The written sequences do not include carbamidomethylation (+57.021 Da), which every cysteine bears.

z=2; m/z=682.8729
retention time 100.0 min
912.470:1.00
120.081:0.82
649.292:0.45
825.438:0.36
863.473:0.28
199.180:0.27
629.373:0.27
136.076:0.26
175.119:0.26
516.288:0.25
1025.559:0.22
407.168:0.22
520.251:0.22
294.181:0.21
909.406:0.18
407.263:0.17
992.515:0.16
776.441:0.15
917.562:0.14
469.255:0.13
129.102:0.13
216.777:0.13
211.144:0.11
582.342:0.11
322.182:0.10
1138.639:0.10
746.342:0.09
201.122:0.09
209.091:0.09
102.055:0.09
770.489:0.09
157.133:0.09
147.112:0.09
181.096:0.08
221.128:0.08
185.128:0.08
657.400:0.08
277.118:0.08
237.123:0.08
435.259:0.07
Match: EPLISGWLFFR [99%]
PTMs: none
Calculated monoisotopic mass: 1363.7289 Da
Precursor error: +1.7 ppm
Bond coverage: 7 of 10
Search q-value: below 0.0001
Order not fixed by the main ion series: E1-P2, G6-W7
Identified fragments:
- y1, 175.119
- y3, 469.255
- y4, 582.342
- y6, 825.438
- y7, 912.470
- y8, 1025.559
- y9, 1138.639
- b2-H2O, 209.091
- b4-H2O, 435.259
- a1, 102.055
- internal IS, 201.122
- internal PL, 211.144
- imm(F), 120.081

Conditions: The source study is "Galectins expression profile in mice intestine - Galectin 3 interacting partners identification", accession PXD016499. The sample derives from Mus musculus. Proteolysis: trypsin. The spectra were recorded with HCD fragmentation.